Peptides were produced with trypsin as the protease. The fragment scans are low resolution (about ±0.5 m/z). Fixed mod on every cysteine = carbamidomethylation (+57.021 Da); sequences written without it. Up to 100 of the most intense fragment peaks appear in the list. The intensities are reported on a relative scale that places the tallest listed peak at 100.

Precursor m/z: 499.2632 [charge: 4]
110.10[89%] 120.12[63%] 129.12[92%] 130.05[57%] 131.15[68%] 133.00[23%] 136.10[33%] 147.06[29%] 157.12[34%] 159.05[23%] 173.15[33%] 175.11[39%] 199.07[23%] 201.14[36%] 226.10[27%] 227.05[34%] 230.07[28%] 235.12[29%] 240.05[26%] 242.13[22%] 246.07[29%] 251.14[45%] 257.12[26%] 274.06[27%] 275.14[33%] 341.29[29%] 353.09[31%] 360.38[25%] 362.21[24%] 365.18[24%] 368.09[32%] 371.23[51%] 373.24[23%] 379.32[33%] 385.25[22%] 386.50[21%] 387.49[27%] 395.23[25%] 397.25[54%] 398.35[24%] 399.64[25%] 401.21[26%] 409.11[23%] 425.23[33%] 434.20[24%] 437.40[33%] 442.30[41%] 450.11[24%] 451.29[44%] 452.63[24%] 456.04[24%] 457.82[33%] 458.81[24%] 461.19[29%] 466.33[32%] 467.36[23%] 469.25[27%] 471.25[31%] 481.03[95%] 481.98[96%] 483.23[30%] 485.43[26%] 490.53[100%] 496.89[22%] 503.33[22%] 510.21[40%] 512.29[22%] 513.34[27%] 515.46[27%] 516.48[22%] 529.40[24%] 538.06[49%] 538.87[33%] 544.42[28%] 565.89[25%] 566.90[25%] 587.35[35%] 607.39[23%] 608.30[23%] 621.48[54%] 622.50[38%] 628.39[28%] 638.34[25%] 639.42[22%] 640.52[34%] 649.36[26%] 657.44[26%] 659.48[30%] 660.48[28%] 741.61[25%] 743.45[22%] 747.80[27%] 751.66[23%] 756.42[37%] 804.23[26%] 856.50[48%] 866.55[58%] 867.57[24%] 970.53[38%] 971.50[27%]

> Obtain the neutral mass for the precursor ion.
1993.024 Da, calculated as (m/z − 1.00728) × 4.

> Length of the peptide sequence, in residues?
16 residues long.

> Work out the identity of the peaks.
147.06 is y1, 397.25 is y3, 510.21 is y4, 638.34 is y5, 751.66 is y6, 866.55 is y7, 804.23 is y13²⁺, 274.06 is b2, 657.44 is b5, 457.82 is b7²⁺, 515.46 is b8²⁺, 129.12 is y1-H2O, 379.32 is y3-H2O, 246.07 is a2, 483.23 is y8²⁺ or b4-H2O, 110.10 is imm H, 867.57 is y7 iso1

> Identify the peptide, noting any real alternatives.
* LCNLRPCDVDIQLHIK [99%]